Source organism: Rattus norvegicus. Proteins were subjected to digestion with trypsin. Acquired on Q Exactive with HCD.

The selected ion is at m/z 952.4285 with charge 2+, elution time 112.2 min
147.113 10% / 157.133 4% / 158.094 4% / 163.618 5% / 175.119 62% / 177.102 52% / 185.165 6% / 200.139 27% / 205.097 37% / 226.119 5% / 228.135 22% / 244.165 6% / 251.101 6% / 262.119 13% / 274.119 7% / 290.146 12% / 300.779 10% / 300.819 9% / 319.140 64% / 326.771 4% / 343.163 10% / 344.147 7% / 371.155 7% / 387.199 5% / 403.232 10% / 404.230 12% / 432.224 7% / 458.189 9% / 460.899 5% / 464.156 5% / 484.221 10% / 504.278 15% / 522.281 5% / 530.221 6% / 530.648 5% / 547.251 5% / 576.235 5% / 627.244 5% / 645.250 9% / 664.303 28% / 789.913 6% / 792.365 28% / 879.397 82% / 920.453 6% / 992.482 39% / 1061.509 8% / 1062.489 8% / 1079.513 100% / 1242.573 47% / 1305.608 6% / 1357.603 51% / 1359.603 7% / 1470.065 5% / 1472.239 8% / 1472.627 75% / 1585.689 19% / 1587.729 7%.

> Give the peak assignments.
y_1 +R: 175.119
y_2 +D: 290.146
y_3 +L: 403.232
y_4 +T: 504.278
y_5 +C[+57.0215]: 664.303
y_6 +Q: 792.365
y_7 +S: 879.397
y_8 +L: 992.482
y_9 +S: 1079.513
y_10 +Y: 1242.573
y_11 +D: 1357.603
y_12 +D: 1472.627
b_2 +GF: 205.097
b_3 +N: 319.140
b_4 +L: 432.224
b_5 +D: 547.251
y_1-NH3: 158.094
y_9-H2O: 1061.509
y_9-NH3: 1062.489
b_5-NH3: 530.221
b_6-NH3: 645.250
a_2: 177.102
a_4: 404.230
int(NL-CO): 200.139
int(NL): 228.135
int(YS): 251.101
int(FN): 262.119
int(NLD): 343.163
int(LDD): 344.147
int(NLDD): 458.189

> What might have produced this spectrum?
GFNLDDYSLSQC[+57.0215]TLDR (99%)

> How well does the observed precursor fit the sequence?
theoretical_mz=952.4282; error=+0.3 ppm.